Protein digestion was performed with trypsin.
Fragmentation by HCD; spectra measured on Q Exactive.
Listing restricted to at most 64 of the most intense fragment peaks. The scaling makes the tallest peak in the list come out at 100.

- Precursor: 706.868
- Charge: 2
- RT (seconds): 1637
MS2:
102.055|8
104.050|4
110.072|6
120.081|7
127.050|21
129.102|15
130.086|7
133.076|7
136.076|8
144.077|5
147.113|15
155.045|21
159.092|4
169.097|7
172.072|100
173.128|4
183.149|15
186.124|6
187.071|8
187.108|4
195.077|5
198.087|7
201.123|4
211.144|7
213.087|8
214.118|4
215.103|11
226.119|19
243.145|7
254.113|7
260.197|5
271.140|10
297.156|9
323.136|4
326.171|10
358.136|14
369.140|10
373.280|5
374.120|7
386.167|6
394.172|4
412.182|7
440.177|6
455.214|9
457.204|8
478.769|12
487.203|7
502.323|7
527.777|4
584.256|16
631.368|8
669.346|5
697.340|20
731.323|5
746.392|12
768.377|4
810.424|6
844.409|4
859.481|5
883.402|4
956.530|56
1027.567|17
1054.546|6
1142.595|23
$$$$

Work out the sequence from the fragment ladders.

The uncharged mass of the precursor at m/z 706.868 (2+) is 1411.721 Da.

From a start of water plus a proton (19.018), the y ions read from the C-terminal end:
y1 147.113: +128.095 = K
y2 260.197: +113.084 = L/I
y3 373.280: +113.083 = L/I
y4 502.323: +129.043 = E
y5 631.368: +129.045 = E
y6 746.392: +115.024 = D
y7 859.481: +113.089 = L/I
y8 956.530: +97.049 = P
y9 1027.567: +71.037 = A
y10 1142.595: +115.028 = D
From: last y ion; to: whole peptide (MH+); difference: 270.13 = a gap consistent with N + R

Starting from a proton (1.007), the b series reads from the N-terminus:
b2 172.072: +171.065 = a gap consistent with G + N
b3 271.140: +99.068 = V
b4 386.167: +115.027 = D
b5 457.204: +71.037 = A

Together the steps give [171.065]VDAPLDEELLK, with each open stretch written as its mass. Any L could be I.

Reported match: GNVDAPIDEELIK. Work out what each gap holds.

- GN: calculated 171.064, observed 171.065
Whole peptide: calculated 1411.719 Da, measured 1411.721.

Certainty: 99%
Interpreted peaks: 147.113 y(1) | 260.197 y(2) | 373.280 y(3) | 502.323 y(4) | 631.368 y(5) | 746.392 y(6) | 859.481 y(7) | 956.530 y(8) | 478.769 y(8)^2 | 1027.567 y(9) | 1142.595 y(10) | 172.072 b(2) | 271.140 b(3) | 386.167 b(4) | 457.204 b(5) | 129.102 y(1)-18 | 130.086 y(1)-17 | 669.346 y(12)-18^2 | 155.045 b(2)-17 | 254.113 b(3)-17 | 369.140 b(4)-17 | 440.177 b(5)-17 | 144.077 a(2) | 243.145 a(3) | 169.097 int AP | 183.149 int PI-28 | 186.124 int NV-28 | 187.071 int DA | 187.108 int VD-28 | 211.144 int PI | 214.118 int NV | 215.103 int VD | 326.171 int PID | 374.120 int DEE | 455.214 int PIDE | 487.203 int IDEE | 584.256 int PIDEE | 697.340 int PIDEEL | 102.055 Imm-E